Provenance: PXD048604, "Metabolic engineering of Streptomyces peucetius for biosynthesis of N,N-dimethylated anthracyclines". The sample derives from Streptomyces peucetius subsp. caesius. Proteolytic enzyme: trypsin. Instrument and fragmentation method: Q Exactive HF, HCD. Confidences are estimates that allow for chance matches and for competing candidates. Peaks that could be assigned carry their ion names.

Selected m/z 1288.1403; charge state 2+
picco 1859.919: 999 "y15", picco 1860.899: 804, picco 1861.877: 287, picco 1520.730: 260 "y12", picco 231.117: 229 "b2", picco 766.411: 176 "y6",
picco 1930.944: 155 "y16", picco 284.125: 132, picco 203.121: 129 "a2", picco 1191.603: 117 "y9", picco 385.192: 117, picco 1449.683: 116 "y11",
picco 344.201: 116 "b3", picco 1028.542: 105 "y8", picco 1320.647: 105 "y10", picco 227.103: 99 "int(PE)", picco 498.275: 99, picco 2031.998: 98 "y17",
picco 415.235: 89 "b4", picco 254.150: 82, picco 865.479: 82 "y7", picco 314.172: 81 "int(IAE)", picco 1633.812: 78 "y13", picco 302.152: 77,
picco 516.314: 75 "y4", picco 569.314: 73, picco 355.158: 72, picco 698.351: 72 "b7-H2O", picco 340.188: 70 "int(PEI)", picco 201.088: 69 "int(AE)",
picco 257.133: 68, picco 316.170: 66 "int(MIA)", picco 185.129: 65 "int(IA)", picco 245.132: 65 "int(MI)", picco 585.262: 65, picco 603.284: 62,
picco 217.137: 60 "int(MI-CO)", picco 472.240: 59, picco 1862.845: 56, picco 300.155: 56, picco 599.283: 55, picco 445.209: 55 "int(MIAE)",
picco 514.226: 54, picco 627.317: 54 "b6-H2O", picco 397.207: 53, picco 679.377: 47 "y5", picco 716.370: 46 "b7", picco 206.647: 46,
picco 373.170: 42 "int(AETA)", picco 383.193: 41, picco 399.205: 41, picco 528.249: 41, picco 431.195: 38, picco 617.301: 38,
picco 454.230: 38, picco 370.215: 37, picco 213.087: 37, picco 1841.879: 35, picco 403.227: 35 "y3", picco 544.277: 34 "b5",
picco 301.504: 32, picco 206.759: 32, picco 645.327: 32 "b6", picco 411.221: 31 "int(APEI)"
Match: VMIAETAPEIAEEYYVSYLLDR (secure, 99%)
Monoisotopic mass: 2574.2564 Da | Error: +3.8 ppm | Precursor neutral mass: 2574.266 Da | Stretches of unproven order: V1-M2, P8-E9, L20-R22